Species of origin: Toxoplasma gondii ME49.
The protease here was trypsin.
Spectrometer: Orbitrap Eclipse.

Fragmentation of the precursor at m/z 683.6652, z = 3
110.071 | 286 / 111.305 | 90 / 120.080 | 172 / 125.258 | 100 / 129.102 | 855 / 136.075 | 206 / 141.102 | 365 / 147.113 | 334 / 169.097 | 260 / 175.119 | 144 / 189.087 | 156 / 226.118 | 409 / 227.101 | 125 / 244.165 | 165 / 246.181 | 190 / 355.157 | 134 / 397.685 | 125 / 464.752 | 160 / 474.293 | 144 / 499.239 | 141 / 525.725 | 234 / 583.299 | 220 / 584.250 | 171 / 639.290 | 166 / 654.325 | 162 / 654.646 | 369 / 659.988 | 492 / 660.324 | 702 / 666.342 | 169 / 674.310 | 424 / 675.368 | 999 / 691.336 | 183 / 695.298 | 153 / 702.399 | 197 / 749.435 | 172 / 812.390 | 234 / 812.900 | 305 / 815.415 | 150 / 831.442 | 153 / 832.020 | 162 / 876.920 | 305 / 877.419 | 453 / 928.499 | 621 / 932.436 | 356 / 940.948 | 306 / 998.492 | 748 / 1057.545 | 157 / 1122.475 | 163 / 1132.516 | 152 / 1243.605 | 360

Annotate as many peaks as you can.
147.113 [y1] | 246.181 [y2] | 474.293 [y4] | 702.399 [y6] | 831.442 [y7] | 928.499 [y8] | 464.752 [y8++] | 1057.545 [y9] | 1243.605 [y11] | 812.390 [y15++] | 876.920 [y16++] | 940.948 [y17++] | 659.988 [y18+++] | 169.097 [b2] | 129.102 [y1-H2O] | 932.436 [y17-NH3++] | 141.102 [a2] | 110.071 [immonium H] | 660.324 [y18+++ iso1] | 877.419 [y16++ iso1]

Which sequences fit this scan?
- APQETAAHGEEPEVEEVVK (0.99)